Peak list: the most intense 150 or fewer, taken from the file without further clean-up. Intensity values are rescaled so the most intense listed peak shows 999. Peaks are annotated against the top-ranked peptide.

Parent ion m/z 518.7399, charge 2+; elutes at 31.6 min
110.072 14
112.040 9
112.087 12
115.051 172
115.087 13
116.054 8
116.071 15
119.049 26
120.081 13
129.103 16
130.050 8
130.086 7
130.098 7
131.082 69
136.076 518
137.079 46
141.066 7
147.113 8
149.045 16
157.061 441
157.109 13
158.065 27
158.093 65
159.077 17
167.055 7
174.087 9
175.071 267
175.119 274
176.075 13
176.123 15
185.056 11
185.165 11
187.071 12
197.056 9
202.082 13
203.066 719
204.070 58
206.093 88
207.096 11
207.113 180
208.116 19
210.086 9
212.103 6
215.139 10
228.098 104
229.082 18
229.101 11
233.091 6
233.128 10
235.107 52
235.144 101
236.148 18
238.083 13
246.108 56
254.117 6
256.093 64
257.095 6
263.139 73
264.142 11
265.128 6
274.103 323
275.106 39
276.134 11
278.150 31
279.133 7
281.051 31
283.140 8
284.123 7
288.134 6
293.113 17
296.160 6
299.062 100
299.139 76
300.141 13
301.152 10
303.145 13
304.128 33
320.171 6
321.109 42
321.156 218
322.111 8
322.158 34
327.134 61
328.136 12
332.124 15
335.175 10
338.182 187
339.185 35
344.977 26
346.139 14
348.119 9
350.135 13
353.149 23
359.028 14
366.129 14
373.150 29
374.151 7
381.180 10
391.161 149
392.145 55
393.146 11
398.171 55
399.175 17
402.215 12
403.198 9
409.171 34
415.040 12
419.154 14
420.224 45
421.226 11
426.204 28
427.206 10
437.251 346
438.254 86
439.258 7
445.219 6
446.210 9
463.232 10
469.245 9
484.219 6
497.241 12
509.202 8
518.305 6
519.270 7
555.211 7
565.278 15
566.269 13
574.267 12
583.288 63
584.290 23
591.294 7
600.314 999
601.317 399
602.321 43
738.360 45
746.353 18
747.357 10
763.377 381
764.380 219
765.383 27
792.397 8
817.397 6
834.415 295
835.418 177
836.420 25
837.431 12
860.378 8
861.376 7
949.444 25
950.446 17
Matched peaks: 175.119 = y1 +R, 338.182 = y2 +Y, 437.251 = y3 +V, 600.314 = y4 +Y, 763.377 = y5 +Y, 834.415 = y6 +A, 949.444 = y7 +D, 203.066 = b2 +SD, 274.103 = b3 +A, 157.109 = y1-H2O, 158.093 = y1-NH3, 320.171 = y2-H2O, 321.156 = y2-NH3, 420.224 = y3-NH3, 583.288 = y4-NH3, 746.353 = y5-NH3, 185.056 = b2-H2O, 256.093 = b3-H2O, 419.154 = b4-H2O, 175.071 = a2, 246.108 = a3, 159.077 = int DA-CO, 187.071 = int DA, 207.113 = int AY-CO, 235.107 = int AY, 235.144 = int YV-CO, 263.139 = int YV, 299.139 = int YY-CO, 327.134 = int YY, 350.135 = int DAY, 398.171 = int AYY, 426.204 = int YYV, 497.241 = int AYYV, 112.087 = R-NH3 immonium, 136.076 = Y immonium, 137.079 = Y immonium iso1, 176.075 = a2 iso1, 176.123 = y1 iso1, 204.070 = b2 iso1, 208.116 = int AY-CO iso1, 236.148 = int YV-CO iso1, 257.095 = b3-H2O iso1, 264.142 = int YV iso1, 275.106 = b3 iso1, 300.141 = int YY-CO iso1, 322.158 = y2-NH3 iso1, 328.136 = int YY iso1, 339.185 = y2 iso1, 399.175 = int AYY iso1, 421.226 = y3-NH3 iso1, 427.206 = int YYV iso1, 438.254 = y3 iso1, 439.258 = y3 iso2, 584.290 = y4-NH3 iso1, 601.317 = y4 iso1, 602.321 = y4 iso2, 747.357 = y5-NH3 iso1, 764.380 = y5 iso1, 765.383 = y5 iso2, 835.418 = y6 iso1, 836.420 = y6 iso2, 837.431 = y6 iso3, 950.446 = y7 iso1
Matches:
1. SDAYYVYR	99%
Modified residues: none; Formula: C48H65N11O15; Calculated monoisotopic mass: 1035.4662 Da; Error: -0.9 ppm; Intensity explained: 76%; Cleavages seen: 7 of 7; Source protein: Platelet-derived growth factor receptor beta (PDGFRB, P09619); Position in protein: 201-208

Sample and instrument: Species: Homo sapiens. Frag. method: HCD.